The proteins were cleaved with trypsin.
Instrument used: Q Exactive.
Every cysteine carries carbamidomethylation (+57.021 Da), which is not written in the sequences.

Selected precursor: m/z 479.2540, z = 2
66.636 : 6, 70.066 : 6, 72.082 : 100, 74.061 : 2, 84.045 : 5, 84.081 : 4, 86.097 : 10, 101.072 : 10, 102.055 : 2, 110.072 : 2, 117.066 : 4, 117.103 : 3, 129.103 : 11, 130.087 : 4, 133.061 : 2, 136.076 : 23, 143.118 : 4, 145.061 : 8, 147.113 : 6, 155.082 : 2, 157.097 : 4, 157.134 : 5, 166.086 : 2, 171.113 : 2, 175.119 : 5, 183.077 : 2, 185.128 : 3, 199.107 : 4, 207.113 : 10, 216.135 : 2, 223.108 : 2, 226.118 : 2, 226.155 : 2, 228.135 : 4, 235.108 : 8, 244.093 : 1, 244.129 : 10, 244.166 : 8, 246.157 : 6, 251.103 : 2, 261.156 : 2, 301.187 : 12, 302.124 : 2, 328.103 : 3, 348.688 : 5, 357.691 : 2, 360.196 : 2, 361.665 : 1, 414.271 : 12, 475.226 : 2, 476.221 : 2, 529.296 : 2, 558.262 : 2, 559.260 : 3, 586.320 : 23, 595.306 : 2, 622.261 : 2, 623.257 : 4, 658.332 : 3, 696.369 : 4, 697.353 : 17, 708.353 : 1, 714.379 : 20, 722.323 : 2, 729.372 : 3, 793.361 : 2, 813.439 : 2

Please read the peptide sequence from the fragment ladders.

With m/z 479.2540 and charge 2+, the precursor has a neutral mass of 956.493 Da.

The y ladder begins at 19.018 (water plus a proton) and is read from the C-terminus:
y1 147.113: +128.095 = K
y2 244.166: +97.053 = P
y3 301.187: +57.021 = G
y4 414.271: +113.084 = L/I
y5 529.296: +115.025 = D
y6 586.320: +57.024 = G
y7 714.379: +128.059 = Q
How far from the last y ion to MH+? 243.12 = tentatively D + K, or R + S, order unknown

With a proton (1.007) as the starting point, the b ladder from the N-terminus reads:
b2 145.061: +144.054 = tentatively G + S, order unknown
b3 244.129: +99.068 = V

Putting the steps together: [144.054 Da]VQGDLGPK. This is not a full sequence. Each L may be isoleucine.

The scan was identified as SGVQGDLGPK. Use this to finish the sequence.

144.054: SG, 144.053 by calculation
The peptide's calculated mass is 956.493 Da.

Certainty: very strong
Annotated peaks: 72.082 = immonium V | 586.320 = y6 | 714.379 = y7 | 697.353 = y7-17 | 414.271 = y4 | 301.187 = y3 | 129.103 = y1-18 | 244.129 = b3 | 86.097 = immonium L/I | 101.072 = immonium Q | 244.166 = y2 | 145.061 = b2 | 70.066 = immonium P | 147.113 = y1 | 84.045 = immonium Q-17 | 348.688 = y7-18^2 | 696.369 = y7-18 | 157.097 = int(GV) | 228.135 = int(VQ) | 143.118 = int(LG-28) | 117.066 = a2 | 130.087 = y1-17 | 84.081 = immonium K-17 | 226.155 = y2-18 | 216.135 = a3 | 155.082 = int(GP) | 529.296 = y5 | 226.118 = b3-18 | 357.691 = y7^2 | 171.113 = int(LG)